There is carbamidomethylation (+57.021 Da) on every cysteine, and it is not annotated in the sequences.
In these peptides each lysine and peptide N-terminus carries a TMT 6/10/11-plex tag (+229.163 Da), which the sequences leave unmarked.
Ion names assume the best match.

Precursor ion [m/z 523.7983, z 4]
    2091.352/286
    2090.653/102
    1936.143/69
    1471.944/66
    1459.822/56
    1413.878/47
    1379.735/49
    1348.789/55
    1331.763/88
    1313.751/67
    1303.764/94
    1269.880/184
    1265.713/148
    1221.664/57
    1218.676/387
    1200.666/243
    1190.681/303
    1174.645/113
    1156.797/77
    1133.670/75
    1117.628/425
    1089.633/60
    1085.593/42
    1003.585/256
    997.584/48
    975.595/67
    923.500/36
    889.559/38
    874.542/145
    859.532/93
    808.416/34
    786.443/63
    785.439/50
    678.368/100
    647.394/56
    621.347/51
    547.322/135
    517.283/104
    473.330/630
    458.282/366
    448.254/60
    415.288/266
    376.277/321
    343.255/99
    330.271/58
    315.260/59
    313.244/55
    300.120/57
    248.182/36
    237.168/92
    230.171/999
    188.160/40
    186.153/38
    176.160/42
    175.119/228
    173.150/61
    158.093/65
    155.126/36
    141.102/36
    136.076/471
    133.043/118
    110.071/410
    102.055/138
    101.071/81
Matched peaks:
y1	376.277
y2	473.330
y2++	237.168
b3	517.283
b4	874.542
b5	1003.585
b6	1117.628
b7	1218.676
b8	1331.763
b9	1459.822
b7-H2O	1200.666
b8-H2O	1313.751
a5	975.595
a6	1089.633
a7	1190.681
a8	1303.764
imm Q	101.071
imm E	102.055
imm C(cam)	133.043
cleaved tag	230.171
Best match: TADKENTLQCPK, 99%
Modifications: only the fixed ones; Calculated monoisotopic mass: 2091.1603 Da; Precursor mass error: +1.8 ppm; Bonds covered: 9 of 11; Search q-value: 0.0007; Source protein: Isoform 3 of Ligand-dependent corepressor (LCOR, Q96JN0-3); Precursor neutral mass: 2091.164 Da

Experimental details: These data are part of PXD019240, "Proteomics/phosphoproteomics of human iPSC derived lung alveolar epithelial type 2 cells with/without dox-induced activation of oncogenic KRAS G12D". Sample from Homo sapiens. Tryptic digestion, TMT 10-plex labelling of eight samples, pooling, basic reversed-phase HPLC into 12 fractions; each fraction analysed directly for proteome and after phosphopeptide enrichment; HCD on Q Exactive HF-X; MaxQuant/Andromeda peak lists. Experimental condition: strain: iPSC line with NKX2-1 GFP and SFTPC tdTomato reporters; material: iPSC-derived alveolar epithelial type 2 cells; genotype: doxycycline-inducible KRAS G12D in AAVS1; extract: whole proteome; tmt mix: doxycycline vs vehicle. Protease for the digest: trypsin. Spectrometer: Q Exactive HF-X. Peaks come from MaxQuant's processed lists, in which most multiply charged fragments are given as 1+.